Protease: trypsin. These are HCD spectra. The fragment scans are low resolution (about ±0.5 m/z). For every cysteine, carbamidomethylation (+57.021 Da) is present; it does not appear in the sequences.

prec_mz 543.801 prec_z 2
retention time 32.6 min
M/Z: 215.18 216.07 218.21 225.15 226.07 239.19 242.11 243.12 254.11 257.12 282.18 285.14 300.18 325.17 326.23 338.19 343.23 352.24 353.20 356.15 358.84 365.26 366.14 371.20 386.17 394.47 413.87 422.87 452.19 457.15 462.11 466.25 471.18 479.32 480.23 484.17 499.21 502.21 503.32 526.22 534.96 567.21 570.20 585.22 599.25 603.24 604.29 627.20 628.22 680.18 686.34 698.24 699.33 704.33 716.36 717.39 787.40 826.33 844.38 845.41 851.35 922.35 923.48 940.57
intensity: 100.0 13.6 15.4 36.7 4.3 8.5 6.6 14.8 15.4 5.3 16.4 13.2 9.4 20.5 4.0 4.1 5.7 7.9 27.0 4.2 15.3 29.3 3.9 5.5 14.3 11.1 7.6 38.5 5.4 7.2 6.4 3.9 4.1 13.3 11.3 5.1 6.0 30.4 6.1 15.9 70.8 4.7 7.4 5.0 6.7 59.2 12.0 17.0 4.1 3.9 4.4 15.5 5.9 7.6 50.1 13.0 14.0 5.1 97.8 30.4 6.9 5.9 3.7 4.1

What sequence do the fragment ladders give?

The precursor sits at m/z 543.801 with charge 2+, so the neutral mass is 1085.587 Da.

y series, read from the C-terminus, beginning at water plus a proton (19.018):
y2 218.21: +199.19 = possibly A + K/Q (order not shown)
y3 365.26: +147.05 = F
y4 502.21: +136.95 = H
y5 603.24: +101.03 = T
y6 716.36: +113.12 = L/I
y7 787.40: +71.04 = A
y8 844.38: +56.98 = G
MH+ minus the last y ion: 242.21 = possibly E + L/I, or K/Q + N (order not shown)

b series read N-terminus first; origin at a proton (1.007):
b2 243.12: +242.11 = possibly E + L/I, or K/Q + N (order not shown)
b3 300.18: +57.06 = G
b4 371.20: +71.02 = A

These singly charged ions give only part of the sequence: {242.11}GALTHF{199.19}. Leu and Ile weigh the same, so both are written L.

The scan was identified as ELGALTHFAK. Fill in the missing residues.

242.11 Da is EL, whose residues add up to 242.127.
199.19 Da is AK, whose residues add up to 199.132.
The whole peptide comes to 1085.587 Da, against 1085.587 measured.

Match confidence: 0.99
Peaks accounted for: 218.21 is y2; 365.26 is y3; 502.21 is y4; 603.24 is y5; 716.36 is y6; 358.84 is y6++; 787.40 is y7; 394.47 is y7++; 844.38 is y8; 422.87 is y8++; 479.32 is y9++; 243.12 is b2; 300.18 is b3; 371.20 is b4; 826.33 is y8-H2O; 225.15 is b2-H2O; 282.18 is b3-H2O; 353.20 is b4-H2O; 466.25 is b5-H2O; 567.21 is b6-H2O; 704.33 is b7-H2O; 851.35 is b8-H2O; 922.35 is b9-H2O; 215.18 is a2; 343.23 is a4; 534.96 is parent-H2O++; 366.14 is y3 isotope; 503.32 is y4 isotope; 604.29 is y5 isotope; 717.39 is y6 isotope; 845.41 is y8 isotope; 923.48 is b9-H2O isotope